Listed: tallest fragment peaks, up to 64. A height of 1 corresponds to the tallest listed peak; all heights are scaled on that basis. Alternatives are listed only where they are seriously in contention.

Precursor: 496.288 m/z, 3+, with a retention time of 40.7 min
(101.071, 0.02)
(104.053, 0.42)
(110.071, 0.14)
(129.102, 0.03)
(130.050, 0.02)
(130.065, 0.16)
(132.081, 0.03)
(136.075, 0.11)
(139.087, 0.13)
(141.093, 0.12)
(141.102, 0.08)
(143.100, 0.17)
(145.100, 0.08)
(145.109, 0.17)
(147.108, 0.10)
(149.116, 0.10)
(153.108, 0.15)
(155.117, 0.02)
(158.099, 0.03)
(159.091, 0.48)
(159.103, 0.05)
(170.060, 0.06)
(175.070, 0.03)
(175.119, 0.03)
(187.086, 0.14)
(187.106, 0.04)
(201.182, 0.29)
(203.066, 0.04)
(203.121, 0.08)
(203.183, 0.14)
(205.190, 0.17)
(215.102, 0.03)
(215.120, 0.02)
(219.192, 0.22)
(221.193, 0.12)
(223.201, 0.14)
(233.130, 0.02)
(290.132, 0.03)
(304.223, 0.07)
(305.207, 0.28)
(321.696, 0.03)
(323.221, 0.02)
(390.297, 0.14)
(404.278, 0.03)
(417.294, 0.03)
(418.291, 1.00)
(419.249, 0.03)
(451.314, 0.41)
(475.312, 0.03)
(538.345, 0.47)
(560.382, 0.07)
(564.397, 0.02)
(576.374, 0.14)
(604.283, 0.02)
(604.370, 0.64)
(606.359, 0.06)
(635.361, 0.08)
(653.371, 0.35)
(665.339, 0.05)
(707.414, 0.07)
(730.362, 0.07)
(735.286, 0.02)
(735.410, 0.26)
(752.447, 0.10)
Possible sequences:
1. (+304.21)-IWMVDSK(+304.21) [0.99]
Molecular formula: C54[13C]14H111N15[15N]2O17S | Explained intensity: 56% | Bond coverage: 6 of 6 | From protein: Malic enzyme (me1, A0A140ZY64) | Neutral mass: 1485.842 Da | Residues whose order the peaks leave open: none
Annotation: [(104.053, "imm(M)"), (159.091, "imm(W)"), (175.070, "internal DS-28"), (187.106, "internal VD-28"), (203.066, "internal DS"), (215.102, "internal VD"), (305.207, "intact tag"), (390.297, "a1"), (418.291, "b1"), (451.314, "y1"), (538.345, "y2"), (576.374, "a2"), (604.370, "b2"), (635.361, "y3-18"), (653.371, "y3"), (707.414, "a3"), (735.410, "b3")]

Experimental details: Proteolysis was carried out with trypsin. The experiment used Q Exactive as its mass spectrometer.